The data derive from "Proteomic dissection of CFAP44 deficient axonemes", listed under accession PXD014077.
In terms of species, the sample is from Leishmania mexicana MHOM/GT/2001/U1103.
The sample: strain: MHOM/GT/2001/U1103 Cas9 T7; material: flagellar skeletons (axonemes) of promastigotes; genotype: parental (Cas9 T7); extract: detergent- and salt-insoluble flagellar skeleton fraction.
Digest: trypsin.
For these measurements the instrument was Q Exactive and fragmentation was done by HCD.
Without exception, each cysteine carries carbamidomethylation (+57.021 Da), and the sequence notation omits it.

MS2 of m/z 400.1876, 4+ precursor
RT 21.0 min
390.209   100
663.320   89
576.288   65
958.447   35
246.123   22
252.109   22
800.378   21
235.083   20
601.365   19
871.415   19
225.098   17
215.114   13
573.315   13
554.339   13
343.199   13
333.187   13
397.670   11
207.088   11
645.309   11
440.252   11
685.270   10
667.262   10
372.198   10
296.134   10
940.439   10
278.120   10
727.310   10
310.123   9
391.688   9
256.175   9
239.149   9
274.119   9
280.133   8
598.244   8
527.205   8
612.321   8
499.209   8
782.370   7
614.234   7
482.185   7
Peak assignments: 333.187 (y3 +TGR), 390.209 (y4 +G), 576.288 (y5 +W), 663.320 (y6 +S), 800.378 (y7 +H), 871.415 (y8 +A), 958.447 (y9 +S), 727.310 (b7), 215.114 (y2-NH3), 372.198 (y4-H2O), 280.133 (y5-NH3++), 645.309 (y6-H2O), 782.370 (y7-H2O), 391.688 (y7-H2O++), 940.439 (y9-H2O), 207.088 (int HS-H2O), 225.098 (int HS), 246.123 (int SW-CO), 252.109 (int NH), 274.119 (int SW), 296.134 (int HSA)
First choice: LSGMNHSAHSWGTGR [firm, 99%]
Molecular formula: C66H100N24O21S; Intensity explained: 72%; Cleavages seen: 7 of 14; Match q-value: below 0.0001; Observed mass: 1596.721 Da